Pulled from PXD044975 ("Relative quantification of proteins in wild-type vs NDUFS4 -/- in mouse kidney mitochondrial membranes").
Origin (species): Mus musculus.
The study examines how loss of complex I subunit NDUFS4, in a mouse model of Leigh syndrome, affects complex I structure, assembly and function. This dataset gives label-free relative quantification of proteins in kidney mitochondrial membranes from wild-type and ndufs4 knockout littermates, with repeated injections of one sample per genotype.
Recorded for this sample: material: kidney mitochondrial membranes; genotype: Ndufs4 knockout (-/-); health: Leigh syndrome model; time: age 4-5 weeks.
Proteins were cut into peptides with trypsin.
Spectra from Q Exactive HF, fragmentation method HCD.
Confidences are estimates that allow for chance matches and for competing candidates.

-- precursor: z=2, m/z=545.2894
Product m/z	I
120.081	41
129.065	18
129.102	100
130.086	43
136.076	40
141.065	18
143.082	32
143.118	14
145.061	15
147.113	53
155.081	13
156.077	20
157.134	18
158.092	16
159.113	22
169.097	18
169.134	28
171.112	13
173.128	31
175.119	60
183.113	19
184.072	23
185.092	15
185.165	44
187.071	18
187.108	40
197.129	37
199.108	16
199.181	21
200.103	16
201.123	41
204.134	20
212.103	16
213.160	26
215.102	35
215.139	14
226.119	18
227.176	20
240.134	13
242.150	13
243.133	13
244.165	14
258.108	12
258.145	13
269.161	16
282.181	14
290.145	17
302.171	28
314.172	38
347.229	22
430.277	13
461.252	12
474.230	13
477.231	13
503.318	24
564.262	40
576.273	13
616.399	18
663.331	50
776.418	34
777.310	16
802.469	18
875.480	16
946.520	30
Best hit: VDVLVSSGEGK
P(correct): 90%
Precursor mass error: -6.5 ppm | Backbone bonds with an ion: 7 of 10 | Protein: Proliferation-associated protein 2G4 (Pa2g4, P50580) | Organism: Mus musculus | Observed mass: 1088.564 Da | Cleavage: one end was not made by the enzyme | Order not fixed by the main ion series: V1-D2, S7-E9
Peak annotations:
- y1-H2O, 129.102
- y1-NH3, 130.086
- y1, 147.113
- a2, 187.108
- y2, 204.134
- b2, 215.102
- b3, 314.172
- y5, 477.231
- y6, 564.262
- y7, 663.331
- y8, 776.418
- y9, 875.480